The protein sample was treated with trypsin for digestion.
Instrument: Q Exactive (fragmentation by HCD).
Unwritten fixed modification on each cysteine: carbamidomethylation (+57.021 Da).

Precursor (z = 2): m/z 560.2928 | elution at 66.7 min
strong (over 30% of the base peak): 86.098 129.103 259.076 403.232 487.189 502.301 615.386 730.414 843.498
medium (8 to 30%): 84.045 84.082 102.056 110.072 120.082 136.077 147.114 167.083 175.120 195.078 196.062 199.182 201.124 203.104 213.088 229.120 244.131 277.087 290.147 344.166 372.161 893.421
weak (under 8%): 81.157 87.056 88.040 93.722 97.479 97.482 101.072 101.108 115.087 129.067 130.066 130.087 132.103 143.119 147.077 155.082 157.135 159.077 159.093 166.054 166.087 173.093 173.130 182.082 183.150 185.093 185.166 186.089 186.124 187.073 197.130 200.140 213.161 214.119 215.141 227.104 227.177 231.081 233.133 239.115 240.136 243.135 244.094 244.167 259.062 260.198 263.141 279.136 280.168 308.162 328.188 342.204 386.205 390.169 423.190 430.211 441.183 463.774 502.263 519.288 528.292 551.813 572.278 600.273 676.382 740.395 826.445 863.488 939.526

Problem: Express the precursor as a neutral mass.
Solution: The calculation (m/z − 1.00728) × 2 returns 1118.571 Da.

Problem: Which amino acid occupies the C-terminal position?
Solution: That is arginine (R).

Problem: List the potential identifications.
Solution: EM(+15.99)IDIVLDR
Match confidence: high, 99%

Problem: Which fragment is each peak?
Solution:
mz,ion
175.120,y1
290.147,y2
403.232,y3
502.301,y4
615.386,y5
730.414,y6
843.498,y7
277.087,b2
390.169,b3
386.205,y3-NH3
213.088,b2-CH4SO
259.076,b2-H2O
372.161,b3-H2O
487.189,b4-H2O
600.273,b5-H2O
102.056,a1
528.292,p-CH4SO^2+
185.166,internal IV-CO
201.124,internal ID-CO
213.161,internal IV
229.120,internal ID
328.188,internal DIV
342.204,internal IDI
84.045,imm(E-H2O)
86.098,imm(L/I)
88.040,imm(D)

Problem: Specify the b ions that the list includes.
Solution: b2 and b3.